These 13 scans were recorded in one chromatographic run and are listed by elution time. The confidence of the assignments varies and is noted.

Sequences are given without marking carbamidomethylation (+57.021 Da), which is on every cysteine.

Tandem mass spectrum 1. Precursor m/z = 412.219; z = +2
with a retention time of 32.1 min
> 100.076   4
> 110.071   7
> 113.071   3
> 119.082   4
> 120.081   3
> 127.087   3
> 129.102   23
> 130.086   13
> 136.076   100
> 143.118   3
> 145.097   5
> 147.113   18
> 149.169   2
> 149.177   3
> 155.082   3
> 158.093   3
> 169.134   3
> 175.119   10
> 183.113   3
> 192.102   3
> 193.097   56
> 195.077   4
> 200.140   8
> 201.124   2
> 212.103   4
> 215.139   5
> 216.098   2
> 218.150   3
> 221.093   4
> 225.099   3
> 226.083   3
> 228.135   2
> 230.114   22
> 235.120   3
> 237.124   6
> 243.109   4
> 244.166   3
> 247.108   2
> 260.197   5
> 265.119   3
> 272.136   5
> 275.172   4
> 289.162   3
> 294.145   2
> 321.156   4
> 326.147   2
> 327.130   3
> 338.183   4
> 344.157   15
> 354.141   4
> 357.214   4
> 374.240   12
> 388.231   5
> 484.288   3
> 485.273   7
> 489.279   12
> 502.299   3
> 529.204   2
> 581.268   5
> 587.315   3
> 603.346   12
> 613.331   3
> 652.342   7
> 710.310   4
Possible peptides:
* GYTQNIK	possible, 45%
* GYTQNLK	possible, 45%
Fragment annotation for the leading candidate:
y(1)-H2O: 129.102
y(1)-NH3: 130.086
immonium Y: 136.076
y(1): 147.113
a(2): 193.097
internal NI-CO: 200.140
internal TQ-H2O: 212.103
b(2): 221.093
internal NI: 228.135
internal TQ: 230.114
internal YT-CO: 237.124
internal QN: 243.109
internal YT-H2O: 247.108
y(2): 260.197
internal YT: 265.119
a(3): 294.145
internal TQN-H2O: 326.147
internal TQN: 344.157
y(3)-NH3: 357.214
y(3): 374.240
y(4)-H2O: 484.288
y(4)-NH3: 485.273
y(4): 502.299
y(5): 603.346

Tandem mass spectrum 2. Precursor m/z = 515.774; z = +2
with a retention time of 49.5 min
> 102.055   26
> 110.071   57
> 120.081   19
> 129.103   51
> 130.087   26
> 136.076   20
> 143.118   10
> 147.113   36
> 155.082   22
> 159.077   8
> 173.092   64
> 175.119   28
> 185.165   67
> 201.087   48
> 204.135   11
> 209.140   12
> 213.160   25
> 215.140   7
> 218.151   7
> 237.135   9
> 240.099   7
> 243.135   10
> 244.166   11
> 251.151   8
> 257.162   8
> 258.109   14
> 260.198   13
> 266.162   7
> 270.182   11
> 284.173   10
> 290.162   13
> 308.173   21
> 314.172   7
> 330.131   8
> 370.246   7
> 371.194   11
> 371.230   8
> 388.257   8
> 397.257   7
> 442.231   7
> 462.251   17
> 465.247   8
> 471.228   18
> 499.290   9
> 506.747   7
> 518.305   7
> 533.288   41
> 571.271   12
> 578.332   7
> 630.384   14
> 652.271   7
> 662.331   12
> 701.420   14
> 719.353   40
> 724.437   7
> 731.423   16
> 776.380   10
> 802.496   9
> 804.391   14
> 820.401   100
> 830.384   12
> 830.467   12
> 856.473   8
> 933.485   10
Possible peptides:
* AEEALEQIK	probable, 95%
Mods: none; Molecular formula: C44H75N11O17; Bonds covered: 6 of 8; Source protein: AAA-ATPase-like domain-containing protein (HMPREF0397_1923, D5RFD8); Position in protein: 528-536
Fragment annotation:
immonium E: 102.055
y(1)-H2O: 129.103
y(1)-NH3: 130.087
y(1): 147.113
a(2): 173.092
b(2): 201.087
y(2): 260.198
internal EAL: 314.172
b(3): 330.131
y(3)-H2O: 370.246
internal LEQ: 371.194
y(3)-NH3: 371.230
y(3): 388.257
internal ALEQ: 442.231
y(4)-H2O: 499.290
y(5): 630.384
y(6): 701.420
y(7): 830.467

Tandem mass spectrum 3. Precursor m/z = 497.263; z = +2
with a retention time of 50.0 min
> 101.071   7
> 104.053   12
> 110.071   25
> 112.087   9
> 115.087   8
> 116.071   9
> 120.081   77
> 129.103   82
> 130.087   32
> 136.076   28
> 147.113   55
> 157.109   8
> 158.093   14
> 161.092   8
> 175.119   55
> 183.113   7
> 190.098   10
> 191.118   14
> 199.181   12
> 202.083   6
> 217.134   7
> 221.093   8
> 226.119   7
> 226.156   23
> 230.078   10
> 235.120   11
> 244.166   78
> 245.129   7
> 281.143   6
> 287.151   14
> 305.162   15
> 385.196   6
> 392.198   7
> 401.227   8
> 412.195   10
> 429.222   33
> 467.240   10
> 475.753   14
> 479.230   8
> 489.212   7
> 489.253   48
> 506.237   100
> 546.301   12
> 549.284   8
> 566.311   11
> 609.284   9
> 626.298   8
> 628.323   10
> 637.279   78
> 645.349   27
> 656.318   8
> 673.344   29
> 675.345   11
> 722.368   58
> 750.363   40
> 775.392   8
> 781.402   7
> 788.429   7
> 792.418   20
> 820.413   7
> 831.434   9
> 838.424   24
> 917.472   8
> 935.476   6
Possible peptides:
* FRSDMLPK	likely, 80%
Fragment annotation:
immonium M: 104.053
immonium R-NH3: 112.087
immonium F: 120.081
y(1)-H2O: 129.103
y(1)-NH3: 130.087
y(1): 147.113
y(2)-H2O: 226.156
y(2): 244.166
b(2)-NH3: 287.151
b(4)-NH3: 489.212
b(4): 506.237
a(5): 609.284
b(5): 637.279
a(6): 722.368
b(6): 750.363
Probable co-eluting peptide: RGGGTPFFR, charge 2, m/z 497.77; its peaks: y(1) 175.119, b(5) 429.222, y(4) 566.311, b(7) 673.344, y(7) 781.402, b(8) 820.413, y(8) 838.424

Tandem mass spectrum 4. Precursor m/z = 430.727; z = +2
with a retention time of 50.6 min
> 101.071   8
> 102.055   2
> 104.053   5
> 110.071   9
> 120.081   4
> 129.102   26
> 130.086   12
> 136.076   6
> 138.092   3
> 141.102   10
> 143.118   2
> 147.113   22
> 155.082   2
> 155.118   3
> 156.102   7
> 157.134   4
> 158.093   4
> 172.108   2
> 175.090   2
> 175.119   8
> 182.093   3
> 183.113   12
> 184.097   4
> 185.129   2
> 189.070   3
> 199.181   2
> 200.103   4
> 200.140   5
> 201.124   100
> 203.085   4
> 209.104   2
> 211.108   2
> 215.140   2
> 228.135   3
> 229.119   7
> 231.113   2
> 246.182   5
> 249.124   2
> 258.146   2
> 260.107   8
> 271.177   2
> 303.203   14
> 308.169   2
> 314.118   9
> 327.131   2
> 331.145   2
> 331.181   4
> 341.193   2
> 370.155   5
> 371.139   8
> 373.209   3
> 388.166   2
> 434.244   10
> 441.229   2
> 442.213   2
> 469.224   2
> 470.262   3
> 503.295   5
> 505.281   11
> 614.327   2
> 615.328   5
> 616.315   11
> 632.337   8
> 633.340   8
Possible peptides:
* DLENKNK	unlikely, 35%
* DLENTLR	unlikely, 30%
Fragment annotation for the leading candidate:
immonium E: 102.055
y(1)-H2O: 129.102
y(1)-NH3: 130.086
y(1): 147.113
a(2): 201.124
b(2)-H2O: 211.108
b(2): 229.119
y(4): 503.295
y(5)-H2O: 614.327
y(5): 632.337
Probable co-eluting peptide: DLQAMGVK, charge 2, m/z 431.23; its peaks: y(2) 246.182, y(3) 303.203, y(4) 434.244, y(5) 505.281, y(6) 633.340

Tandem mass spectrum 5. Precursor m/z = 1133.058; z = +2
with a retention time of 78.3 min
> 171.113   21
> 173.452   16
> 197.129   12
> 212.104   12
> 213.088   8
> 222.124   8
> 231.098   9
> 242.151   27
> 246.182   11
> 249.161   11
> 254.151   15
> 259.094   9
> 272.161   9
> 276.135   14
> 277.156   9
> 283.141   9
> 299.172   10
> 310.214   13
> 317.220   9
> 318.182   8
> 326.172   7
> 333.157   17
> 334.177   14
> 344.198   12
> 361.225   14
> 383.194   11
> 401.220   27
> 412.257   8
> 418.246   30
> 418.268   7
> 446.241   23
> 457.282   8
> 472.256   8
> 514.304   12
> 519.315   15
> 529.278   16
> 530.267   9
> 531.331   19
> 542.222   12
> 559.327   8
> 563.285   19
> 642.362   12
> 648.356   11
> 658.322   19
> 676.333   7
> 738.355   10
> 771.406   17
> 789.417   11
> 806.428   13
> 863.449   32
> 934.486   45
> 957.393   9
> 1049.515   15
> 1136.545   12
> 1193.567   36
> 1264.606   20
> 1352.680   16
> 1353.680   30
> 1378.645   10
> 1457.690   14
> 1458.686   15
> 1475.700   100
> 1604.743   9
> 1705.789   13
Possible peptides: no reliable match
Several fragments fit a peptide of similar m/z: LGAFGLTEPNAGSDAGGTETTAVK, charge 2, m/z 1132.56; its peaks: b(2) 171.113, b(3) 242.151, y(2) 246.182, y(3) 317.220, y(4) 418.268, b(5) 446.241, y(5) 519.315, b(6) 559.327, y(6) 648.356, b(8) 789.417, y(8) 806.428, y(9) 863.449, y(10) 934.486, y(11) 1049.515, y(12) 1136.545, y(13) 1193.567, y(14) 1264.606, y(15) 1378.645, b(16) 1458.686, y(16) 1475.700, y(17) 1604.743, y(18) 1705.789

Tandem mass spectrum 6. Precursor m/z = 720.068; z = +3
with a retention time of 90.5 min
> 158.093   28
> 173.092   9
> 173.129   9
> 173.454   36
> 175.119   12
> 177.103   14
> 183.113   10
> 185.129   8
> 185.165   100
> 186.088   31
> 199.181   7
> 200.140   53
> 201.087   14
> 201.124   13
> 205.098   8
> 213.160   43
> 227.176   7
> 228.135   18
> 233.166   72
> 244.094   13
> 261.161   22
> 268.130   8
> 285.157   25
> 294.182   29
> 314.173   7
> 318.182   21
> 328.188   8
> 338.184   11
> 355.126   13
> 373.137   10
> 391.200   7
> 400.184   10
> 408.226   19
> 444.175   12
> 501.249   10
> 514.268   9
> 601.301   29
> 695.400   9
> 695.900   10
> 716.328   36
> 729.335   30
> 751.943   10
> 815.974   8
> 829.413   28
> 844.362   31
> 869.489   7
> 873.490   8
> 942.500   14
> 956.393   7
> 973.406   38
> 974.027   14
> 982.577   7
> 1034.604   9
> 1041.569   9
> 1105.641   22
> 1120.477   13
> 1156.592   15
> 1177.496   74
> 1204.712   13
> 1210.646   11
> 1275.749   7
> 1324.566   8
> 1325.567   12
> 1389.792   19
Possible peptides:
* VIAEEGAINAVANKSGIINFK	likely, 65%
Fragment annotation:
a(2): 185.165
b(2): 213.160
y(4)++: 261.161
y(2): 294.182
y(3)-NH3: 391.200
y(3): 408.226
y(17)++: 873.490
Probable co-eluting peptide: LFGFEDNNYYR, charge 2, m/z 719.33; its peaks: y(1) 175.119, b(3) 318.182, y(2) 338.184, y(3) 501.249, y(5) 729.335, y(6) 844.362, y(7) 973.406, y(8) 1120.477, y(9) 1177.496, y(10) 1324.566

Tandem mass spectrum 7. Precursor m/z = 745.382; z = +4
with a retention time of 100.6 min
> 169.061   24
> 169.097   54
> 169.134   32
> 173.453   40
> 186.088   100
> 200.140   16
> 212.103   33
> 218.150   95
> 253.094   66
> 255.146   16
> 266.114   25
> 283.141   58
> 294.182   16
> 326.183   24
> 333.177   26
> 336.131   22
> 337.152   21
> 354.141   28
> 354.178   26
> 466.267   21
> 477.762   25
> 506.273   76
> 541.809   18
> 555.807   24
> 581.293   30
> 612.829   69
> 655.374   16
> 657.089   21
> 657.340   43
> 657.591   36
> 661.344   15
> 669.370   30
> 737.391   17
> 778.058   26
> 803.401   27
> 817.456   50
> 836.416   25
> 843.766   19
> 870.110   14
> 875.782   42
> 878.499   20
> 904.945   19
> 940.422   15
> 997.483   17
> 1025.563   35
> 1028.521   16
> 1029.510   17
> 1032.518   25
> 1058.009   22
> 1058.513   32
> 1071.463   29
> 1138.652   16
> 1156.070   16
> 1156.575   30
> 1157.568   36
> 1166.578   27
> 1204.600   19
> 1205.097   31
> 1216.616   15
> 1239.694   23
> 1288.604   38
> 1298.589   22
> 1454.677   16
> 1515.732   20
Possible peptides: none found

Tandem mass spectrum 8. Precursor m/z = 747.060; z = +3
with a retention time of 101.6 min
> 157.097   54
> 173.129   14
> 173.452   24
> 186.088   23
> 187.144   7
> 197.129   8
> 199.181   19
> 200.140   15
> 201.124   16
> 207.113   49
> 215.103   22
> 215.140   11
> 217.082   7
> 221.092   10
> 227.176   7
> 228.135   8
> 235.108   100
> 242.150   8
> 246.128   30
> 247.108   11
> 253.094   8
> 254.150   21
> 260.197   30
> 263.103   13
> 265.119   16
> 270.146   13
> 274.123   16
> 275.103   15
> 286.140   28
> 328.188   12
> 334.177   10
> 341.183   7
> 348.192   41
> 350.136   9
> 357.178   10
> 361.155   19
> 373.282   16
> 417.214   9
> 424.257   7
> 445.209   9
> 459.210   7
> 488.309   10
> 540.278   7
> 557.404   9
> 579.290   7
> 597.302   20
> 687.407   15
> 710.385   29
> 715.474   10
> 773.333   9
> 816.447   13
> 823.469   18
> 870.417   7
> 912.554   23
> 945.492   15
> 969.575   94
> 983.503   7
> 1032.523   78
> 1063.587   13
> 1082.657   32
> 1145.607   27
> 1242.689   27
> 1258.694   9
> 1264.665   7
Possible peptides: unassigned

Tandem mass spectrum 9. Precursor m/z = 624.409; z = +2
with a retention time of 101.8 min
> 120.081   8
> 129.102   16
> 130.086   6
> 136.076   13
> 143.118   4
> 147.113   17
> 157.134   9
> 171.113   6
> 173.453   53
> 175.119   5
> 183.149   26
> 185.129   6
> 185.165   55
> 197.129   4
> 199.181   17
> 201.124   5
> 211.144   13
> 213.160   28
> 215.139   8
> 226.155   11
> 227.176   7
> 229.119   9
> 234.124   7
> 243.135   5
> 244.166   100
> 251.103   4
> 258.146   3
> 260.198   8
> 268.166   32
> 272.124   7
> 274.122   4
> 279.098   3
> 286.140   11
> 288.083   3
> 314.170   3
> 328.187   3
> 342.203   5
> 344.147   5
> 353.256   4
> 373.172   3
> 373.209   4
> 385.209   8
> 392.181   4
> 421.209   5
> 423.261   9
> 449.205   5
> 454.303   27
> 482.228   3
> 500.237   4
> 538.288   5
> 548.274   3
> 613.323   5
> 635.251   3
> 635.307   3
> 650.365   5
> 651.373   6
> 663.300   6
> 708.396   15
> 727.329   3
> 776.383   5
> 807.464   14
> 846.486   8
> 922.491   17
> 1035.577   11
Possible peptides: none found
Several fragments fit a peptide of similar m/z: VLIDVGLDYIK, charge 2, m/z 624.37; its peaks: y(1) 147.113, b(2) 213.160, y(2) 260.198, y(3) 423.261, y(4) 538.288, y(5) 651.373, y(6) 708.396, y(7) 807.464, y(8) 922.491, y(9) 1035.577

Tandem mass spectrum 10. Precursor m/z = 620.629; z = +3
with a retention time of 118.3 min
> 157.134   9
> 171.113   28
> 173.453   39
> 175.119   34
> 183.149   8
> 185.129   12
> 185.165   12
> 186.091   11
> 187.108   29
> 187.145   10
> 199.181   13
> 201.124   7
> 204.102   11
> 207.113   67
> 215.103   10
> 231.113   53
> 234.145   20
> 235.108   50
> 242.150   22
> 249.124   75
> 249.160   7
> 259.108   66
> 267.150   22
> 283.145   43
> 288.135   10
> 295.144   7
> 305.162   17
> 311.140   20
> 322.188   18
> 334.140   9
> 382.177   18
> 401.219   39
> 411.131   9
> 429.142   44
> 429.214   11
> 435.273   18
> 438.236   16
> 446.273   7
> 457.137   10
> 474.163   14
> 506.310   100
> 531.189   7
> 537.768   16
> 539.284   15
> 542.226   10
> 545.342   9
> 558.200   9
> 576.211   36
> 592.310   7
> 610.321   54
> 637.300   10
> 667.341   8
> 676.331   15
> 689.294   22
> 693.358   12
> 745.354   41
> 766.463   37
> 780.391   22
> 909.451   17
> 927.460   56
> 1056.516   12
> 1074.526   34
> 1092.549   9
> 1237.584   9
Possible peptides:
* MVDEAIYELETYLDR	possible, 40%
Fragment annotation:
y(1): 175.119
b(2): 231.113
y(5): 667.341
y(11)++: 693.358
y(7): 909.451

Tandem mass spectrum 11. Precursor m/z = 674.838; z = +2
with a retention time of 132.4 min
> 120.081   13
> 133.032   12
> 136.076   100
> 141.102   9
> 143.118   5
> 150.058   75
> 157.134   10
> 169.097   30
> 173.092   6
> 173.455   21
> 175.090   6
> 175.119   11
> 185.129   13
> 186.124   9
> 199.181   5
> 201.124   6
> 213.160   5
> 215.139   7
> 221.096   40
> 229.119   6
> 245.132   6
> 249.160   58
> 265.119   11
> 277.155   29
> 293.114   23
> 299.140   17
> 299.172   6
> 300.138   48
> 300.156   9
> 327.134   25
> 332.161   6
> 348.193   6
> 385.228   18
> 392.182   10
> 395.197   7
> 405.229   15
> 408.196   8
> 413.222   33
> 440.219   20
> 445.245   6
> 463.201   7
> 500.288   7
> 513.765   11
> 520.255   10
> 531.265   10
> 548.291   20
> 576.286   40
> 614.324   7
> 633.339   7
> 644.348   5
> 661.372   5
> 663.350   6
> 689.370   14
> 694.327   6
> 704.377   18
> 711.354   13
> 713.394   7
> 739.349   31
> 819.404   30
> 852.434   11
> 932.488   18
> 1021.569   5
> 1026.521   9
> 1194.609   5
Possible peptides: no confident match

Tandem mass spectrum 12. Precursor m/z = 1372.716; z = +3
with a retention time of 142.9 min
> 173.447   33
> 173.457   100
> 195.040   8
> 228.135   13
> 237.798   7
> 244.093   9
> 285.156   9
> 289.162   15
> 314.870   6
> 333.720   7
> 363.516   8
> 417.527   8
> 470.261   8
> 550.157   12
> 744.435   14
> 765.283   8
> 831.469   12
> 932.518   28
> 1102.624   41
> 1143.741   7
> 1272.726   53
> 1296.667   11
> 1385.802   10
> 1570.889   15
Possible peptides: no confident match

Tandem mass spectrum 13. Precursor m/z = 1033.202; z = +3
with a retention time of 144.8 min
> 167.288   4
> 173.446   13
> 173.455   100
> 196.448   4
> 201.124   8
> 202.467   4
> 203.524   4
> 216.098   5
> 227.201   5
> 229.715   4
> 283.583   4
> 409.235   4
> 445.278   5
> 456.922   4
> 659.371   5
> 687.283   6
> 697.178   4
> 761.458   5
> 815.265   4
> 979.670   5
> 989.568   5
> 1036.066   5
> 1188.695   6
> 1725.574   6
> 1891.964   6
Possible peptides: not identified

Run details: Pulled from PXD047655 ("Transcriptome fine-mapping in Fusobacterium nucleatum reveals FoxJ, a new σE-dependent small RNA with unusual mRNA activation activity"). The sample was sourced from Fusobacterium nucleatum subsp. nucleatum ATCC 23726. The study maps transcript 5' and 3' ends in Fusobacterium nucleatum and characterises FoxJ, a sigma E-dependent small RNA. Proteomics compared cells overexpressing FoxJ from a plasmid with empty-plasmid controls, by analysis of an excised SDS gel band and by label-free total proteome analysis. The sample: strain: ATCC 23726; material: cells; genome: NZ_CP028109.1. Proteins were digested with trypsin. Which instrument and fragmentation? Orbitrap Fusion and HCD.